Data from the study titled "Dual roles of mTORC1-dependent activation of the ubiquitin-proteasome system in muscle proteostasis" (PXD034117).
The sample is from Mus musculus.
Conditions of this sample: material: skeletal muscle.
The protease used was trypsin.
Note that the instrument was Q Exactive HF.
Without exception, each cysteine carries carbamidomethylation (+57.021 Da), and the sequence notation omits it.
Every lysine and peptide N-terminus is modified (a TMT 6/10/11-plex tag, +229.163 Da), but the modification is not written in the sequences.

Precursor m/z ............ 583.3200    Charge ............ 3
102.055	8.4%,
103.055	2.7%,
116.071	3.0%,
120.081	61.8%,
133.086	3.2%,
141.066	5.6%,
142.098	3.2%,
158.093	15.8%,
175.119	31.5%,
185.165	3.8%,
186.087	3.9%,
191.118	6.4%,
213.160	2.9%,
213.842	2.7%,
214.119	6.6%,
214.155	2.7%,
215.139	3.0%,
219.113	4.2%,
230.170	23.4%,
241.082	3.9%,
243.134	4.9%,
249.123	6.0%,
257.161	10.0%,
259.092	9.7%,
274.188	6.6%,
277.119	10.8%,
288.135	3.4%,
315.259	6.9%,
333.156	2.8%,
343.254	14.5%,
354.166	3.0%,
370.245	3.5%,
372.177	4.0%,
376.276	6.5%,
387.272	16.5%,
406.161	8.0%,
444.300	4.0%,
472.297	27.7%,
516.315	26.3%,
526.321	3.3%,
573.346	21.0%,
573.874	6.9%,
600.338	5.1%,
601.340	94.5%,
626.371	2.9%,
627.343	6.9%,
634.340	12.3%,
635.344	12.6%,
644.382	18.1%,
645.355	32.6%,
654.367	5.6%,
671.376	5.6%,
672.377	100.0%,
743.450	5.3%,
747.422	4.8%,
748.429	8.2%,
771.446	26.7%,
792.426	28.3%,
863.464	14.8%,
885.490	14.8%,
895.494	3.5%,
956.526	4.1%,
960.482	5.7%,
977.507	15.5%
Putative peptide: IEEAVNAFEELVR
Assignment confidence: 99%
PTMs: only the fixed ones
Chemical formula: C75[13C]4H127N18[15N]O25
Calculated monoisotopic mass: 1746.9355 Da
Precursor mass error: +1.5 ppm
Explained intensity: 88%
Bond coverage: 12 of 12
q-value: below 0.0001
From protein: Aspartyl/asparaginyl beta-hydroxylase (Asph, Q8BSY0)
Taxon: Mus musculus
Marked peaks: 102.055 imm(E) | 120.081 imm(F) | 158.093 y1-NH3 | 175.119 y1 | 185.165 int LV-CO | 186.087 int NA | 191.118 int AF-CO | 213.160 int LV | 214.119 int VN | 215.139 int EL-CO | 219.113 int AF | 230.170 tag ion | 241.082 int EE-H2O | 243.134 int EL | 249.123 int FE-CO | 257.161 y2-NH3 | 259.092 int EE | 274.188 y2 | 277.119 int FE | 315.259 a1 | 333.156 int NAF | 343.254 b1 | 354.166 int EEL-H2O | 370.245 y3-NH3 | 372.177 int EEL | 387.272 y3 | 406.161 int FEE | 444.300 a2 | 472.297 b2 | 516.315 y4 | 573.346 a3 | 601.340 b3 | 627.343 y5-H2O | 644.382 a4 | 645.355 y5 | 654.367 b4-H2O | 672.377 b4 | 743.450 a5 | 771.446 b5 | 792.426 y6 | 863.464 y7 | 885.490 b6 | 956.526 b7 | 960.482 y8-NH3 | 977.507 y8